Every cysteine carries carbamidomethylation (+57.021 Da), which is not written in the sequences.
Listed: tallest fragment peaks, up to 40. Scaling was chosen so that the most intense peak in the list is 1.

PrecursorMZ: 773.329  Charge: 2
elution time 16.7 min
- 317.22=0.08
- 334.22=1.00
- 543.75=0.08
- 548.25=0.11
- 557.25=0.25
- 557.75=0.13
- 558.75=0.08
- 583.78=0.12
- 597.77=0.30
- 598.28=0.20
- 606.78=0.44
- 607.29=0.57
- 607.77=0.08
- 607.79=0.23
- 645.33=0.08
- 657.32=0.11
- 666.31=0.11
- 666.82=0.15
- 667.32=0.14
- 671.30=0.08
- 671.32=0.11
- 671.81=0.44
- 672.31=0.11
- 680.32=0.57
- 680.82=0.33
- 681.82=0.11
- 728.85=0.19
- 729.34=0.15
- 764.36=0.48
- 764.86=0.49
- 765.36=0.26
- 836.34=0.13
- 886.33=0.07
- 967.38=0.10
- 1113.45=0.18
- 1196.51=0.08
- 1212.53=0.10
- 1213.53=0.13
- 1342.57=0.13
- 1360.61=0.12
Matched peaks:
* 334.22 = y3 +FPA
* 1113.45 = b9
* 557.25 = b9++
* 1212.53 = b10 +V
* 606.78 = b10++
* 680.32 = b11++ +F
* 728.85 = b12++ +P
* 836.34 = b7-NH3
* 967.38 = b8-NH3
* 1342.57 = b11-NH3
* 671.30 = b11-H2O++
* 764.36 = precursor-H2O++
Best candidate: QVEDEDHMEVFPA
Confidence: 75%
Measured neutral mass: 1544.643 Da

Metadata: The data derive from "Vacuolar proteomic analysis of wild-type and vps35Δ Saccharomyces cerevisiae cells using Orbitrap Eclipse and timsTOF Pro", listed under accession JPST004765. Sample: Saccharomyces cerevisiae. Sample conditions: strain: BY4741; material: isolated vacuoles; genotype: vps35 deletion; time: stationary phase. Peptides were generated by digestion with trypsin. MS2 resolution: low (0.5 m/z tolerance).